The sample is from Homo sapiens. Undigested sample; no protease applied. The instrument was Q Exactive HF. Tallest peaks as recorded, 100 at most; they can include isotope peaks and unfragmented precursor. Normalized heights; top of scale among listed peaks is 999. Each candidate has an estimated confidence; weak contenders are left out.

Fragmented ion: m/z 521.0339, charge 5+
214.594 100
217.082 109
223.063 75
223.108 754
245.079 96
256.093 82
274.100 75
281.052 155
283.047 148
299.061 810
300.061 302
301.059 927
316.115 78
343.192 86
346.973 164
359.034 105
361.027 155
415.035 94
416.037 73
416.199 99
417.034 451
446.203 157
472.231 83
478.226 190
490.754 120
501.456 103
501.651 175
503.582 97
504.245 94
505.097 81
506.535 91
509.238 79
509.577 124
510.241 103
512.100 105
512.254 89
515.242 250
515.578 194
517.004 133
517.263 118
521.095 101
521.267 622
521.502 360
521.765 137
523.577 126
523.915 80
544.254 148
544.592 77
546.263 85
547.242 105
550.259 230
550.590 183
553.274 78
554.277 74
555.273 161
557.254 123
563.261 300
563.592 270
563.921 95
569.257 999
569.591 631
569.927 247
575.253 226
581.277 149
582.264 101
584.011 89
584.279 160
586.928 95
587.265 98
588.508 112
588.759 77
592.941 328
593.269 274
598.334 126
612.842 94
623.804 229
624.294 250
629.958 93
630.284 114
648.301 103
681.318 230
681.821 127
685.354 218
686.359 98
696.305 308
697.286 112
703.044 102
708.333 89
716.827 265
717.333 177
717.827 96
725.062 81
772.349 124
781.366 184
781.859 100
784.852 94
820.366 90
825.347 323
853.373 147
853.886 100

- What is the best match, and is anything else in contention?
  SYKMADEAGSEADHEGTHSTKRGH, very high, 99%

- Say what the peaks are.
  internal SE at 217.082 | a2 at 223.108 | internal DE at 245.079 | internal GSE-H2O at 256.093 | internal GSE at 274.100 | internal ADE at 316.115 | y6^2 at 343.192 | y11^3 at 416.199 | internal KMAD at 446.203 | y13^3 at 478.226 | y9^2 at 490.754 | b4 at 510.241 | y10-H2O^2 at 546.263 | y15^3 at 550.259 | y15^3+i at 550.590 | a5 at 553.274 | y10^2 at 555.273 | b5-H2O at 563.261 | y16^3 at 569.257 | y16^3+i at 569.591 | y16^3+2i at 569.927 | b5 at 581.277 | y17^3 at 592.941 | y17^3+i at 593.269 | y5 at 598.334 | y11^2 at 623.804 | y12^2 at 681.318 | y12^2+i at 681.821 | b6 at 696.305 | y13-NH3^2 at 708.333 | y13^2 at 716.827 | y13^2+i at 717.333 | y13^2+2i at 717.827 | y14-H2O^2 at 772.349 | y14^2 at 781.366 | y14^2+i at 781.859 | b7 at 825.347 | y16^2 at 853.373 | y16^2+i at 853.886

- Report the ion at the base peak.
  The peak at m/z 569.257 is y16^3: the last 16 residues (GSEADHEGTHSTKRGH), charge 3+.